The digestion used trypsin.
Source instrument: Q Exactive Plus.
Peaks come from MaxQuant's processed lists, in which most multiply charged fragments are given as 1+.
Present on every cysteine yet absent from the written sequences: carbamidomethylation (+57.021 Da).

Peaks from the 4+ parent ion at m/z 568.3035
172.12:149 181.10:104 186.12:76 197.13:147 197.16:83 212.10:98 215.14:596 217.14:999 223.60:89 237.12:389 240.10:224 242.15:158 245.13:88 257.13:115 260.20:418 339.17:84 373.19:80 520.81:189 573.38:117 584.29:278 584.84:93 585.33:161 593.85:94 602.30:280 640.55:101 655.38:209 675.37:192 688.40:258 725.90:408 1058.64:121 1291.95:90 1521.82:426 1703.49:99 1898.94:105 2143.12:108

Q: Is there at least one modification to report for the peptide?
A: No, none to report.

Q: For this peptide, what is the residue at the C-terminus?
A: K, that is, lysine.

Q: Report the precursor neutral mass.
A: Using (m/z − 1.00728) × 4, the mass is 2269.185 Da.

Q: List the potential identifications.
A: MLQQTFATYQELKDQGKIK (99%)

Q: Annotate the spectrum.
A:
m/z 260.20: y2
m/z 573.38: y5
m/z 688.40: y6
m/z 1058.64: y9
m/z 593.85: y10²⁺
m/z 675.37: y11²⁺
m/z 725.90: y12²⁺
m/z 1521.82: y13
m/z 245.13: b2
m/z 373.19: b3
m/z 602.30: b5
m/z 520.81: y9-H2O²⁺
m/z 584.84: y10-H2O²⁺
m/z 585.33: y10-NH3²⁺
m/z 584.29: b5-H2O
m/z 217.14: a2
m/z 186.12: int(GK)
m/z 242.15: int(LQ)
m/z 257.13: int(QQ)

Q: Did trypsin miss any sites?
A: 2 (after K13 and K17).

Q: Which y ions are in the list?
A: y2, y5, y6, y9, y10, y11, y12 and y13.

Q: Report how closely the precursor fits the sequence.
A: The calculated m/z is 568.3017, so the error is +3.2 ppm.